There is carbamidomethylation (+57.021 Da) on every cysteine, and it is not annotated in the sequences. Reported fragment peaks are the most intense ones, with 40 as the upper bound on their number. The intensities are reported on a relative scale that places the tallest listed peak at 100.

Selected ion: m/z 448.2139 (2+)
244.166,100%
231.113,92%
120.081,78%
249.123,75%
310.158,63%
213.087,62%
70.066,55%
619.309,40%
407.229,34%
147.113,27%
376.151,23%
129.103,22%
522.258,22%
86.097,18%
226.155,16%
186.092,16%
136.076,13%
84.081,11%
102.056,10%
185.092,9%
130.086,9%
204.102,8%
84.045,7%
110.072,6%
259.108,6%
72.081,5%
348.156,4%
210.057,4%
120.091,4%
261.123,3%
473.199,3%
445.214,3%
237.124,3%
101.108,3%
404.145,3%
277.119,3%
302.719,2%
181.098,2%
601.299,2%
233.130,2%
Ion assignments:
147.113  y1+ +K
244.166  y2+ +P
407.229  y3+ +Y
522.258  y4+ +D
619.309  y5+ +P
310.158  y5++
277.119  b2+ +EF
129.103  y1-H2O+
130.086  y1-NH3+
226.155  y2-H2O+
601.299  y5-H2O+
259.108  b2-H2O+
102.056  a1+
249.123  a2+
185.092  int. PD-CO
213.087  int. PD
233.130  int. YP-CO
261.123  int. YP
376.151  int. PDY
70.066  imm. P
84.045  imm. E-H2O
84.081  imm. K-NH3
101.108  imm. K
120.081  imm. F
136.076  imm. Y
Proposed sequence: EFPDYPK
Match confidence: 98%
Lower-ranked matches: none
Modifications: none | Formula: C43H58N8O13 | Calculated mass: 894.4123 Da | Mass error: +1.0 ppm | Bonds covered: 5 of 6 | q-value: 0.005 | Neutral mass: 894.413 Da | Order taken from the database: E1-F2

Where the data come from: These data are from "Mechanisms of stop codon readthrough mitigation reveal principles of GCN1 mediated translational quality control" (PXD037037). The study covers Caenorhabditis elegans and Homo sapiens. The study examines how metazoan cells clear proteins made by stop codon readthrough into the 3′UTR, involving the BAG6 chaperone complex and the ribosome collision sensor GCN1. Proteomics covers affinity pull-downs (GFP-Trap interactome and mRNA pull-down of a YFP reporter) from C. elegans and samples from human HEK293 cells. Proteins were digested with trypsin. Tandem mass spectra were obtained on Q Exactive HF by means of HCD fragmentation.